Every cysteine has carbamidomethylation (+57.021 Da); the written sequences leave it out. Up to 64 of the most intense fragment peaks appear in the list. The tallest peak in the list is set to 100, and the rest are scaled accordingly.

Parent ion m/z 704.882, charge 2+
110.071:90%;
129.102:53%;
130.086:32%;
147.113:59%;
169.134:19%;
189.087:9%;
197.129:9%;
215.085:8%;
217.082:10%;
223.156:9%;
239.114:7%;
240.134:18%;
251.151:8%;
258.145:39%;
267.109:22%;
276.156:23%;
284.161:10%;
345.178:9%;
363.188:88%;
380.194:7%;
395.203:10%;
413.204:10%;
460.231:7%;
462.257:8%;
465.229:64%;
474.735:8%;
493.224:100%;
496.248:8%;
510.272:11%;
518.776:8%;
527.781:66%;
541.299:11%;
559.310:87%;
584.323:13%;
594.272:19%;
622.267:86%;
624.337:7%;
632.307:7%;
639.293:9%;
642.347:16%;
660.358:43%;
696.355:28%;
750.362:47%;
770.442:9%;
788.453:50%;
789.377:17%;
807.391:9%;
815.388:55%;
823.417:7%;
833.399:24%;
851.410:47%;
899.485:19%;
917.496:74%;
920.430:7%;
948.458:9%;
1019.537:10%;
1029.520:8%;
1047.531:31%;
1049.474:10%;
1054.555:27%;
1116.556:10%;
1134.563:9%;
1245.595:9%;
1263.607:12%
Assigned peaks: -
Best match: no reliable match
Neutral mass: 1407.749 Da

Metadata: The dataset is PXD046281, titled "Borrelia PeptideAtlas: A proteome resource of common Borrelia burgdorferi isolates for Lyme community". The biological source of the sample is Borreliella burgdorferi. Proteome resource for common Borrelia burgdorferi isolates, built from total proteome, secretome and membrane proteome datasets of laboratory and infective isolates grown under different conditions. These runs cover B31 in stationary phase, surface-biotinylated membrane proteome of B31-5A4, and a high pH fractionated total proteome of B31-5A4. Sample conditions: run type: fraction series; strain: B31-5A4; extract: total proteome, high pH reversed-phase fractionation; fraction: fraction 11.